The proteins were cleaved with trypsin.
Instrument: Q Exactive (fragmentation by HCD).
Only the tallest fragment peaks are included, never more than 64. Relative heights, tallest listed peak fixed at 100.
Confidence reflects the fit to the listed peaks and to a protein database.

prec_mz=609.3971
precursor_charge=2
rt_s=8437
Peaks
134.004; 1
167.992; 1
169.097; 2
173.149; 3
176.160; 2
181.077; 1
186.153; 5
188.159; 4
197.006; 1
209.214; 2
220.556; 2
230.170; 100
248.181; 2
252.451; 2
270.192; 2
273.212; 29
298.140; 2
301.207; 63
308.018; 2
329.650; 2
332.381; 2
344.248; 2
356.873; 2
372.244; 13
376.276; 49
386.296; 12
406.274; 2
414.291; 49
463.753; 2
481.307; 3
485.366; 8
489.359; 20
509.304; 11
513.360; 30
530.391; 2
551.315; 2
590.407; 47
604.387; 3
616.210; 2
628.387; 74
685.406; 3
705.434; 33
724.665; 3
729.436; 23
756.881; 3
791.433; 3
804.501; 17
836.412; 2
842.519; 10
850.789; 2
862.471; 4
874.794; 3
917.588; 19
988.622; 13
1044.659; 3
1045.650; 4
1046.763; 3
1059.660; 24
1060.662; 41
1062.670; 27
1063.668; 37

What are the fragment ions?
y1 376.276; y2 489.359; y3 590.407; y4 705.434; y5 804.501; y6 917.588; b1 301.207; b2 414.291; b3 513.360; b4 628.387; b5 729.436; b6 842.519; a1 273.212; a2 386.296; a3 485.366; cleaved tag 230.170

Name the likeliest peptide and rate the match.
[+229.1629]-ALVDTLK[+229.1629], 0.98

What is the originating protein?
Apolipoprotein B-100 (APOB, P04114), residues 1028 to 1034 (other genes whose proteins hold it: 1).

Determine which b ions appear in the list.
b1, b2, b3, b4, b5 and b6.

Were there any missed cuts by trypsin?
No missed sites.